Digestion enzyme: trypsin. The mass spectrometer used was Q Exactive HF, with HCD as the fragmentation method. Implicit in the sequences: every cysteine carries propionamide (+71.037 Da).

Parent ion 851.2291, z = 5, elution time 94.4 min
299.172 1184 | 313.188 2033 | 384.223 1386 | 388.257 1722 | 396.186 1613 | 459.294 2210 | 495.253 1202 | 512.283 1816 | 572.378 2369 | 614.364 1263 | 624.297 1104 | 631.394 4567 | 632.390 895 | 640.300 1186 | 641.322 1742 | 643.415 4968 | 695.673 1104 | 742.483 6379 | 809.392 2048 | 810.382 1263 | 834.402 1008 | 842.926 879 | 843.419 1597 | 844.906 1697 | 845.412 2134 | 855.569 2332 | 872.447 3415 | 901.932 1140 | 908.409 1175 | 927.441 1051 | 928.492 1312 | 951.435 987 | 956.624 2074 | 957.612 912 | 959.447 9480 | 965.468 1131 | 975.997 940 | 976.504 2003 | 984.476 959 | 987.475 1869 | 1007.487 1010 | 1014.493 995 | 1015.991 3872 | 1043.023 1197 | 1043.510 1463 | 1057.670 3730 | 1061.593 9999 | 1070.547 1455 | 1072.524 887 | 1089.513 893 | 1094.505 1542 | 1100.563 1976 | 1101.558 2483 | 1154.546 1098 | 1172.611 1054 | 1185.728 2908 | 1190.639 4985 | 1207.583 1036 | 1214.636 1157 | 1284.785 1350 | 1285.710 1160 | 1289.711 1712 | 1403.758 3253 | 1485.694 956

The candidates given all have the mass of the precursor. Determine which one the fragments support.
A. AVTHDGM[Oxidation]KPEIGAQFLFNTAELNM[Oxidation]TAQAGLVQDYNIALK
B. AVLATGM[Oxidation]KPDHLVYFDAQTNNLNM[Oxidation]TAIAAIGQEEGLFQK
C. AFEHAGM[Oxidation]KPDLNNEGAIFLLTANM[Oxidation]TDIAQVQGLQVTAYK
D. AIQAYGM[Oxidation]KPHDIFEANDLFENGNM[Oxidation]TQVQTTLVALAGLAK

The answer is D. Matched b and y fragment ions: 1 for A, 2 for B, 0 for C and 19 for D.

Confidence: 0.99
Annotated peaks: y4 at 388.257; y5 at 459.294; y6 at 572.378; y7 at 643.415; y8 at 742.483; y9 at 855.569; y10 at 956.624; y11 at 1057.670; y12 at 1185.728; y13 at 1284.785; b3 at 313.188; b4 at 384.223; b9 at 976.504; b14²⁺ at 809.392; b15²⁺ at 844.906; b16²⁺ at 901.932; b17²⁺ at 959.447; b18²⁺ at 1015.991; b19²⁺ at 1089.513; b18-NH3²⁺ at 1007.487; b15²⁺ 13C at 845.412